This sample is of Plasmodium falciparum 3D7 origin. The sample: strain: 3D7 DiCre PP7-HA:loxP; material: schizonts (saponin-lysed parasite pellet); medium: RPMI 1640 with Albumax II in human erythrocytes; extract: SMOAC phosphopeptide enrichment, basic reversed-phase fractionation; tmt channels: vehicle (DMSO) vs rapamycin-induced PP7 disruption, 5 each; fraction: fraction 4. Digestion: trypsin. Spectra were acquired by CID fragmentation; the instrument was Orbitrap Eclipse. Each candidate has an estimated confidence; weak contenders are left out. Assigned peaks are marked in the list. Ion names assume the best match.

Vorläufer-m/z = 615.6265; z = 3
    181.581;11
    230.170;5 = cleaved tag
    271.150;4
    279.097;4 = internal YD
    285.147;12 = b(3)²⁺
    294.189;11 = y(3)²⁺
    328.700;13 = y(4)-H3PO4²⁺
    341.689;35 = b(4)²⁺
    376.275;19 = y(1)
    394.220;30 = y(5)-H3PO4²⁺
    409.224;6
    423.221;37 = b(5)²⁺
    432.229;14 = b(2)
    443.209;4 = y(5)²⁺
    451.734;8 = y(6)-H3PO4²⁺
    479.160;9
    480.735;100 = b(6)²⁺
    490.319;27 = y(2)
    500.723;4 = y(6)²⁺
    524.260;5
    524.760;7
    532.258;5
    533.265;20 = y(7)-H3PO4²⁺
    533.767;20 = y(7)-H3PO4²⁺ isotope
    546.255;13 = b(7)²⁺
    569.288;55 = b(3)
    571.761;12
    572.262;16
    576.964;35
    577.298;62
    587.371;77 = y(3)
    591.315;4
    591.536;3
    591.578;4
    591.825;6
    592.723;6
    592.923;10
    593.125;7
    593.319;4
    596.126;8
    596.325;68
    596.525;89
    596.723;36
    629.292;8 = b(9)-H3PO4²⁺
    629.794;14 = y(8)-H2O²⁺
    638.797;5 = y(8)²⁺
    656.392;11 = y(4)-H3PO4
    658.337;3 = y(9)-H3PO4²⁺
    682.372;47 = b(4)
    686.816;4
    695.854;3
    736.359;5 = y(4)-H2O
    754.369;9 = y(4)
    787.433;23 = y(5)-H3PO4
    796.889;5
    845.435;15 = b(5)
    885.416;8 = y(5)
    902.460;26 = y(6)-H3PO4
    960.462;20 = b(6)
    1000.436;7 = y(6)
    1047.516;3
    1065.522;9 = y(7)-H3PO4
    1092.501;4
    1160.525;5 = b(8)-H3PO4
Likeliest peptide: [TMT6plex]-SDHIYDMS[Phospho]PNK[TMT6plex] (very high, 99%)
Mods: a TMT 6/10/11-plex tag on the N-terminus, phosphorylation on S8 and a TMT 6/10/11-plex tag on K11
Error: -0.3 ppm
Explained intensity: 62%
Bonds covered: 9 of 10
Protein: DNA endonuclease activator Ctp1 C-terminal domain-containing protein (PF3D7_1031300, Q8IJ92)
Precursor neutral mass: 1843.858 Da
Order not shown by the fragments: S1-D2